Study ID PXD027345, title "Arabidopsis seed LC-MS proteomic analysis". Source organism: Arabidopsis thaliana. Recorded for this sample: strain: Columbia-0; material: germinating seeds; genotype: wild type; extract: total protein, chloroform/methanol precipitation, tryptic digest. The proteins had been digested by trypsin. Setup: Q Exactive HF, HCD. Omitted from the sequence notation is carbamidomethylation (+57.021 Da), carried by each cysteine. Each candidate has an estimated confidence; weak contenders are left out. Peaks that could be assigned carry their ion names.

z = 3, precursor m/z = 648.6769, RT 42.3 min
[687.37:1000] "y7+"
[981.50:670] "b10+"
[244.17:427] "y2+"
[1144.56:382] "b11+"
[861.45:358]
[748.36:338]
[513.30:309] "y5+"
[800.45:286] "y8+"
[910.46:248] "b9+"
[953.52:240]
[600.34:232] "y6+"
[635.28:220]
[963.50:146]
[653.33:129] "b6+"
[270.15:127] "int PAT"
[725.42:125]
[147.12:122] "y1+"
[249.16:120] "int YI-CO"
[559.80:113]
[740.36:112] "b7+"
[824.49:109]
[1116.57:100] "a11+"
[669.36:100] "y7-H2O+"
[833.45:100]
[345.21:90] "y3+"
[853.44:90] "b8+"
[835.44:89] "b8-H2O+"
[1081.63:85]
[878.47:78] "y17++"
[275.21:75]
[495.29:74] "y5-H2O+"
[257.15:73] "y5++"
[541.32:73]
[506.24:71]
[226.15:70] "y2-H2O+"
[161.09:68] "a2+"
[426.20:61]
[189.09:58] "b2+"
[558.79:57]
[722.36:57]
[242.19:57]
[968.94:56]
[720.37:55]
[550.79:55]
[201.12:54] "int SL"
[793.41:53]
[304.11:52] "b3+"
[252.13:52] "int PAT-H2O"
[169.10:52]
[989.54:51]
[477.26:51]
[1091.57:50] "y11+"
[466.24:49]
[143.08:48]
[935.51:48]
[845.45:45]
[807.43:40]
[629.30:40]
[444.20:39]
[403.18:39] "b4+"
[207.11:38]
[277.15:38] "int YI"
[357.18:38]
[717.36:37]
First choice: STDVLHSLGAYISSPATPK
Posterior probability: 99%
Modified residues: none
Formula: C86H138N22O29
Theoretical neutral mass: 1943.0000 Da
Mass error: +4.6 ppm
Explained intensity: 63%
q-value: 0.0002
Order not fixed by the main ion series: S1-T2, L5-H6, P15-A16